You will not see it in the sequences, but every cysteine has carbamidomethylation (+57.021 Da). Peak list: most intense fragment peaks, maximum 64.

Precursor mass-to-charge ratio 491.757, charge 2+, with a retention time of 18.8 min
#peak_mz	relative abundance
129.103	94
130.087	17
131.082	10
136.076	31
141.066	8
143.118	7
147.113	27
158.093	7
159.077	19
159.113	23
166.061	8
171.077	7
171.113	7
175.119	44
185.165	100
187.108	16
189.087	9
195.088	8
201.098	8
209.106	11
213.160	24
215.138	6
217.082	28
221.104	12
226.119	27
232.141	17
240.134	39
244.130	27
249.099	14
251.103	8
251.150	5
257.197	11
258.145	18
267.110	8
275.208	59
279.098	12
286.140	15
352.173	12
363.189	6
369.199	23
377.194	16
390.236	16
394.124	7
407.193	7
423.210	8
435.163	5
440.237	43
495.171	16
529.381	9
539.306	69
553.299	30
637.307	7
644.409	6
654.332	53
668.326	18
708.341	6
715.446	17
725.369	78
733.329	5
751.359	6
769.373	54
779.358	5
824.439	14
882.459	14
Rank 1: ASVADVAHGR (0.99)
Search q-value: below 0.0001
Protein match: Methyl-accepting chemotaxis protein (PMI2380, B4EW68)
Position in protein: 414-423
Measured neutral mass: 981.499 Da
Residues the ladder does not order: A1-S2
What each peak is: y7 = 725.369, y5 = 539.306, y6 = 654.332, y1 = 175.119, y4 = 440.237, b3-H2O = 240.134, y3 = 369.199, b2 = 159.077, b3 = 258.145, y2 = 232.141, int. VAD = 286.140, y8 = 824.439, y3-NH3 = 352.173, a2 = 131.082, y4-NH3 = 423.210, b2-H2O = 141.066, y1-NH3 = 158.093, y6-NH3 = 637.307, y7-NH3 = 708.341, y7++ = 363.189

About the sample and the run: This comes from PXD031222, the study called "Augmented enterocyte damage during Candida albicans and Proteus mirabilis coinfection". Species in the dataset: Candida albicans and Proteus mirabilis HI4320. Experimental condition: strain: HI4320; medium: KBM cell culture medium; treatment: none (unconditioned medium); time: 5 h. The digest was prepared with trypsin. What were the spectra measured on? Q Exactive HF.